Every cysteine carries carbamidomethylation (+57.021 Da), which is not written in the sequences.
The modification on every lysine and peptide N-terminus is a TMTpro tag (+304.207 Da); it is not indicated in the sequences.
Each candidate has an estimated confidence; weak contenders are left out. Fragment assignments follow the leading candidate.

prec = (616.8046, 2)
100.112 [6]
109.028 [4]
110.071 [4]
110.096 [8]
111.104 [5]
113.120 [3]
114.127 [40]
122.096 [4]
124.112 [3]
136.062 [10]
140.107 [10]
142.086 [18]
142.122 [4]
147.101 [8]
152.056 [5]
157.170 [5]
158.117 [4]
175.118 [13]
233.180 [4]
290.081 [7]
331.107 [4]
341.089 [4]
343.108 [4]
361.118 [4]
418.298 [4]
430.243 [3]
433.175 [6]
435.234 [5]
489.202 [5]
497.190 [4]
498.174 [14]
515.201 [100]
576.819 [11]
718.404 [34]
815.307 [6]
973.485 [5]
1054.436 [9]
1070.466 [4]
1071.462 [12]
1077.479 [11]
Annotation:
175.118	y1
341.089	PY[Phospho] internal
418.298	b1
497.190	y3-H2O
498.174	y3-NH3
515.201	y3
718.404	b4
815.307	y6
Suggested sequence: LGQDPY[Phospho]R
Probability correct: 0.90
Theoretical neutral mass: 1231.5923 Da | Cleavages seen: 3 of 6 | Protein match: Protein SON (SON, P18583) | Residues: 944-950 | Observed mass: 1231.595 Da | Residues the ladder does not order: G2-D4, P5-Y6

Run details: Sampled organism(s): Homo sapiens. The sample: material: cultured cancer cells; medium: RPMI-1640 with 10% FBS; extract: phosphotyrosine peptide immunoprecipitation then Fe-NTA enrichment. The proteins were cleaved with trypsin. The instrument was Orbitrap Exploris 480, and the fragmentation method was HCD.